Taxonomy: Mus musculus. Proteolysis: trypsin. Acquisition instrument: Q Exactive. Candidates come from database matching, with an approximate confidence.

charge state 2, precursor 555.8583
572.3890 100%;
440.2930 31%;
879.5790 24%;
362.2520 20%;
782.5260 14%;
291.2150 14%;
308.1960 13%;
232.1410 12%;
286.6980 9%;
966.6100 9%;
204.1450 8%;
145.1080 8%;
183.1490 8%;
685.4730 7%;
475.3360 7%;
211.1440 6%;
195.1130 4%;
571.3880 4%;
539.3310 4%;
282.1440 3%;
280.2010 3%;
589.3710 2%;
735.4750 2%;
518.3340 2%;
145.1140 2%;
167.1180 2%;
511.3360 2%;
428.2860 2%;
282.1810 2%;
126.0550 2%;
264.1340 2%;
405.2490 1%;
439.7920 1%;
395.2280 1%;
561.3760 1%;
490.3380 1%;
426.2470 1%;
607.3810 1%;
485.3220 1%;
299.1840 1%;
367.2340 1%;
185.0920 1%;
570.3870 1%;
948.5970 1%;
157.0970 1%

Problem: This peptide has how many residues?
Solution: A total of 8 residues.

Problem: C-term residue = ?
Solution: Lysine (K)

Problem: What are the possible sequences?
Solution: [+144.1021]-SPPIPLAK[+144.1021] 99%

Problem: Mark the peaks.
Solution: 145.11 [cleaved tag], 167.12 [int(PP-CO)], 183.15 [int(PI-CO)], 195.11 [int(PP)], 204.15 [a1], 211.14 [int(PI)], 232.14 [b1], 282.18 [int(PLA)], 286.70 [y4++], 291.22 [y1], 308.20 [int(PPI)], 362.25 [y2], 405.25 [int(PPIP)], 426.25 [b3], 440.29 [y7++], 475.34 [y3], 511.34 [a4], 518.33 [int(PPIPL)], 539.33 [b4], 572.39 [y4], 589.37 [int(PPIPLA)], 685.47 [y5], 782.53 [y6], 879.58 [y7]

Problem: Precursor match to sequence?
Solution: The calculated value is m/z 555.8599, and the resulting error is -2.8 ppm.

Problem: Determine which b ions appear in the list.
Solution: b1, b3 and b4.

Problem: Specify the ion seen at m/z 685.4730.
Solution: mz=685.4730; ion=y5; description=the last 5 residues (IPLAK), charge 1+